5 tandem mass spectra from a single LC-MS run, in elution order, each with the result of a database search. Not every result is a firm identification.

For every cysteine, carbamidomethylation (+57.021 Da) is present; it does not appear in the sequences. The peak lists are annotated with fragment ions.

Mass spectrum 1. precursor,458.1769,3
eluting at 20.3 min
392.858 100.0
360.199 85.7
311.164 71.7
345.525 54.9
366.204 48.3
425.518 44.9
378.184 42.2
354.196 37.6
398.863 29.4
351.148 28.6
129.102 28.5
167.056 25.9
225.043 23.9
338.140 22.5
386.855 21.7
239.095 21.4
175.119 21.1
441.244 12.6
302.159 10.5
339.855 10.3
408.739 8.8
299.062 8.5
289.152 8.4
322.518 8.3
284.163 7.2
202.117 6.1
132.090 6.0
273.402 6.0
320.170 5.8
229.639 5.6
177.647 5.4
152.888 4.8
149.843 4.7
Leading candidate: no reliable match
Measured neutral mass: 1371.509 Da

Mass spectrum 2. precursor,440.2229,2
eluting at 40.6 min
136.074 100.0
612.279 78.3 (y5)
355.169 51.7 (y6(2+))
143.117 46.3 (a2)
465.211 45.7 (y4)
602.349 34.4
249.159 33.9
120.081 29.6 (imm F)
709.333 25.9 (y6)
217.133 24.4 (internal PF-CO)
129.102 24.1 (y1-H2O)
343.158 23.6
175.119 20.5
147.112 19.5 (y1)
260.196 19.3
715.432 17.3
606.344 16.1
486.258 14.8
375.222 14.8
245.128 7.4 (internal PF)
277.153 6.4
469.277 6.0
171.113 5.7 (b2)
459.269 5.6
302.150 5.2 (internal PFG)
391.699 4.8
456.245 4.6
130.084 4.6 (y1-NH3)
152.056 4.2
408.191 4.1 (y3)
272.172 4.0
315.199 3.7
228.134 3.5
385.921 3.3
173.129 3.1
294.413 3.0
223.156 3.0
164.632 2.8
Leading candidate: GLPFGCTK
Estimated probability: 0.90
Precursor mass error: -0.9 ppm | Matched intensity: 51% | Measured neutral mass: 878.431 Da

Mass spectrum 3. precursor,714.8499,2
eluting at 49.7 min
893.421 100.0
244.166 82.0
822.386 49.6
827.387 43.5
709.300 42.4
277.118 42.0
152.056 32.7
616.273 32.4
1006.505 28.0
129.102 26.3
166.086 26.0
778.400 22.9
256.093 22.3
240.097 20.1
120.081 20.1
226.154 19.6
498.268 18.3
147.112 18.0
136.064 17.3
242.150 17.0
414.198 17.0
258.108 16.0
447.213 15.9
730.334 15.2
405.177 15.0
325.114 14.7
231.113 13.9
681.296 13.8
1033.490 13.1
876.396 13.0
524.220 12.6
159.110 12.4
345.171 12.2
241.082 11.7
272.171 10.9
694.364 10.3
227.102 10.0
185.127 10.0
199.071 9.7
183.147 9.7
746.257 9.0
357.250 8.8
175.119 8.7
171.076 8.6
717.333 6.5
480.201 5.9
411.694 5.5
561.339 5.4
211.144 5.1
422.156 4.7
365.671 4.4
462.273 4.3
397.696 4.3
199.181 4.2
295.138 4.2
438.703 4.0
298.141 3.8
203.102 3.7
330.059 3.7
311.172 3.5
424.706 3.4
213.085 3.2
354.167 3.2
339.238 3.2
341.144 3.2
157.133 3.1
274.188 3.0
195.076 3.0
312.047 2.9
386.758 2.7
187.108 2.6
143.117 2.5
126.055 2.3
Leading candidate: unassigned
Measured neutral mass: 1427.685 Da

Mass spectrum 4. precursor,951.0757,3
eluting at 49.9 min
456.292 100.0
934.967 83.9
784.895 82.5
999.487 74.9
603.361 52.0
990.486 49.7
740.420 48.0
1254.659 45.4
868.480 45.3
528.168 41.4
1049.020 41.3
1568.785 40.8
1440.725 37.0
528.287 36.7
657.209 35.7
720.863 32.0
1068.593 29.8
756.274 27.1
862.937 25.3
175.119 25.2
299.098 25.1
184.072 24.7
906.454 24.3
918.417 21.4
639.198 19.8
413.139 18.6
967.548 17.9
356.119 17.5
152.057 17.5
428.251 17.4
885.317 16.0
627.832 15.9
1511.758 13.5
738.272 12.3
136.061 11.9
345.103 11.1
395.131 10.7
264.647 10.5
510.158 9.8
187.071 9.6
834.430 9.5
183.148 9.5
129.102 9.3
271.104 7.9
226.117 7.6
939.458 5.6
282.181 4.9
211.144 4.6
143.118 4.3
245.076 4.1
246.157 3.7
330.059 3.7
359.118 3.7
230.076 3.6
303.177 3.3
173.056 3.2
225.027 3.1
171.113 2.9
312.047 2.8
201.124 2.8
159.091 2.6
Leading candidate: no peptide assigned
Measured neutral mass: 2850.205 Da

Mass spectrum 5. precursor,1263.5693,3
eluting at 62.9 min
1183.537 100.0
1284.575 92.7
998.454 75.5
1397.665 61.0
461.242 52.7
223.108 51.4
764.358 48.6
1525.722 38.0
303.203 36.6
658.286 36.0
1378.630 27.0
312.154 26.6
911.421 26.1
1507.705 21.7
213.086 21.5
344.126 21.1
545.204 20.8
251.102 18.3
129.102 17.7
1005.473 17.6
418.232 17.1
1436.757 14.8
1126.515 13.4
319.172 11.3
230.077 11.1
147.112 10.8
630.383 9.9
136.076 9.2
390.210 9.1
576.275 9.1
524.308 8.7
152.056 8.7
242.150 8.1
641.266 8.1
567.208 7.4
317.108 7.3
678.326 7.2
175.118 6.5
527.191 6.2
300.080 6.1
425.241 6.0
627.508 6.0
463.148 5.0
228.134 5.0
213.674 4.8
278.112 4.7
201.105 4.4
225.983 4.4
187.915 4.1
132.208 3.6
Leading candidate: no peptide assigned
Measured neutral mass: 3787.686 Da

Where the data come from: Sample: Homo sapiens. Sample details: material: cancer cell line. The peptides come from proteins digested with trypsin. What were the spectra measured on? Q Exactive Plus.